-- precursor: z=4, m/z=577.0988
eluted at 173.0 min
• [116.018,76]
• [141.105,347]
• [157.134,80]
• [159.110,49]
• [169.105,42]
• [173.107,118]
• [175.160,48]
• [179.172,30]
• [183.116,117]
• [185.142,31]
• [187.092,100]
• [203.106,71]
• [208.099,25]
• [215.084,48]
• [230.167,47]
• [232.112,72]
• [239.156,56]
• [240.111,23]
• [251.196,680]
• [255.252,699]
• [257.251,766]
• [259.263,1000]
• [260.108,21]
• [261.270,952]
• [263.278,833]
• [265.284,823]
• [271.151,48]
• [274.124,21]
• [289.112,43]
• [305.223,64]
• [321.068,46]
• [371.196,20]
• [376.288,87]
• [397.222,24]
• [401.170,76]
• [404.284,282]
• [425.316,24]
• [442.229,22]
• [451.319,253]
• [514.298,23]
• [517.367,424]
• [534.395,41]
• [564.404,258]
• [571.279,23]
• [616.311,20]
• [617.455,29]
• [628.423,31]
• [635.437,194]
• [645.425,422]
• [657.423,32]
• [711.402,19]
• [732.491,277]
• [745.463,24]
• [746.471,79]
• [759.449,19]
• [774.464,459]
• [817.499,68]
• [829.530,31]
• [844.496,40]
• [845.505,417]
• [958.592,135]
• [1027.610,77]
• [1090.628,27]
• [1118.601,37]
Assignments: [(451.32, "y1"), (564.40, "y2"), (635.44, "y3"), (732.49, "y4"), (404.28, "b1"), (517.37, "b2"), (645.43, "b3"), (774.46, "b4"), (845.51, "b5"), (958.59, "b6"), (1118.60, "b7"), (376.29, "a1"), (746.47, "a4"), (1090.63, "a7"), (442.23, "internal LQEA")]
Interpretation: (+304.21)-VLQEALC(+57.02)VISGVPALK(+304.21) - 99%
Modifications: a TMTpro tag on the N-terminus, carbamidomethylation on C7 and a TMTpro tag on K16
Chemical formula: C92[13C]14H183N21[15N]4O28S
Precursor error: -3.3 ppm
Share of listed intensity explained: 30%
Observed mass: 2304.366 Da
Order not shown by the fragments: V8-V12

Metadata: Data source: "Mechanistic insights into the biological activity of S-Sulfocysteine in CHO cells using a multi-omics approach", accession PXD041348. Species of origin: Cricetulus griseus. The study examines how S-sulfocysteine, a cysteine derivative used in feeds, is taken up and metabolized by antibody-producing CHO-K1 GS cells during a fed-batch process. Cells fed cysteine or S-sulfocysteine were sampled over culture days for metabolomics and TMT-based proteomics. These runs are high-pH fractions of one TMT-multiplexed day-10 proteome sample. The sample: run type: fraction series; strain: CHO-K1 GS; material: cells; extract: tryptic peptides, high pH reversed-phase fraction; fraction: fraction 4. Digest: trypsin. Instrument = timsTOF Pro.